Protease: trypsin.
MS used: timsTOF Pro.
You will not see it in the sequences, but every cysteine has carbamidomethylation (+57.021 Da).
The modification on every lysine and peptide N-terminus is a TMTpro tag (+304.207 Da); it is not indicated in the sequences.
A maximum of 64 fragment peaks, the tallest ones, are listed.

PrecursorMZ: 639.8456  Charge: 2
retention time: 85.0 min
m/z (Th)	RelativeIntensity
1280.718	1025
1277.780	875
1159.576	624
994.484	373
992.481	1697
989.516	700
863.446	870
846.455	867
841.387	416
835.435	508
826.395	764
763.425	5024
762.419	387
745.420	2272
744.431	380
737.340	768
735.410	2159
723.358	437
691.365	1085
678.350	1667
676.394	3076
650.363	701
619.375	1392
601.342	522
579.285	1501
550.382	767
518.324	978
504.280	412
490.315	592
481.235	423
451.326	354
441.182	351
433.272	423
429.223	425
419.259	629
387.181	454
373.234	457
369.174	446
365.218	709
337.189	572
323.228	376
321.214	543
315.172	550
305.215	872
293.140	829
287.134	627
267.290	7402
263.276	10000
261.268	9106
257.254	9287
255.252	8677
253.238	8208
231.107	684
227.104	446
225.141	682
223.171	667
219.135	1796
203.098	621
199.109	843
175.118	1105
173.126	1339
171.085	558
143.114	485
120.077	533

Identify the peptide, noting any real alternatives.
GGVTGSPEASI (confident, 99%)

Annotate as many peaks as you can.
| m/z | ion |
|---|---|
| 219.135 | y2 |
| 419.259 | b2 |
| 518.324 | b3 |
| 619.375 | b4 |
| 676.394 | b5 |
| 763.425 | b6 |
| 989.516 | b8 |
| 745.420 | b6-H2O |
| 305.215 | cleaved tag |

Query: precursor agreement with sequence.
With a calculated m/z of 639.8467, the error comes to -1.7 ppm.

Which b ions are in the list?
b2, b3, b4, b5, b6 and b8.